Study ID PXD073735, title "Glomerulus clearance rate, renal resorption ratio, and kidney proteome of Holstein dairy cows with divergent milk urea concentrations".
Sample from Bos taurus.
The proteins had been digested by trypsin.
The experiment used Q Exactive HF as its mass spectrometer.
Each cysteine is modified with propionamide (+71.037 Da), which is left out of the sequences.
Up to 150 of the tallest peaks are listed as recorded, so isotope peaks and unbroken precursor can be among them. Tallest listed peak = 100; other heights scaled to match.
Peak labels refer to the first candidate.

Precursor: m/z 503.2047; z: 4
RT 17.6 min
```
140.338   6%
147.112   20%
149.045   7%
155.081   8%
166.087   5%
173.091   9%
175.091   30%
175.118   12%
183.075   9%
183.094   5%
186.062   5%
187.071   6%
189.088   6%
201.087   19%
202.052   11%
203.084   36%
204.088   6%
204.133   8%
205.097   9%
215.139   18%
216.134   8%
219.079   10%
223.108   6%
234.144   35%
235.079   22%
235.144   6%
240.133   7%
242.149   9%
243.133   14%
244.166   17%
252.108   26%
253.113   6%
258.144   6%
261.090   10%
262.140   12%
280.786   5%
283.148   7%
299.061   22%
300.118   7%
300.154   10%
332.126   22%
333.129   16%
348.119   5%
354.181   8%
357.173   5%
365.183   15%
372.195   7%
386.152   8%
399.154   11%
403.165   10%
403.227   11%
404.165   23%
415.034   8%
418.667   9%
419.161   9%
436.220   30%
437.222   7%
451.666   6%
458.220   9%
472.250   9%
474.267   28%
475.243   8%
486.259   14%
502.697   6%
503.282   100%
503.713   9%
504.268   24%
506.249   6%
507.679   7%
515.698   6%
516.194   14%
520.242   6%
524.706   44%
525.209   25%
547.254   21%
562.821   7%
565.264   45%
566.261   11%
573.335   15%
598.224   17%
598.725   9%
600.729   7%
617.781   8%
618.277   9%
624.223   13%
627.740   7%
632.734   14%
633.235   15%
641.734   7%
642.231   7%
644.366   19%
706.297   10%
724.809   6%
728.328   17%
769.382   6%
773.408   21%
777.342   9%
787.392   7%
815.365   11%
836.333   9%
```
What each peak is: 565.264 is y5 | 524.706 is b10²⁺ | 234.144 is y2 | 436.220 is y4 | 252.108 is b2 | 525.209 is b10²⁺ 13C | 332.126 is int. EAM | 235.079 is b2-NH3 | 547.254 is y5-H2O | 147.112 is y1 | 728.328 is y6 | 598.224 is b11²⁺ | 633.235 is b12-NH3²⁺ | 365.183 is y3 | 632.734 is b12-H2O²⁺ | 516.194 is b10-NH3²⁺ | 815.365 is y7 | 399.154 is b11³⁺ | 418.667 is b8²⁺ | 419.161 is int. EAMS | 836.333 is b8 | 598.725 is b11²⁺ 13C | 216.134 is y2-H2O | 641.734 is b12²⁺ | 642.231 is b12²⁺ 13C | 437.222 is y4 13C | 300.118 is int. SPD | 515.698 is b10-H2O²⁺ | 253.113 is b2 13C | 183.094 is y3²⁺
Candidate: NHGESSHSPDM[Oxidation]SYEAMSK (near certain)
Molecular formula: C80H120N24O33S2
Calculated monoisotopic mass: 2008.7891 Da
Explained intensity: 37%
Backbone bonds with an ion: 10 of 17
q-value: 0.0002
Measured neutral mass: 2008.790 Da
Residues whose order the peaks leave open: N1-H2, G3-S8, P9-D10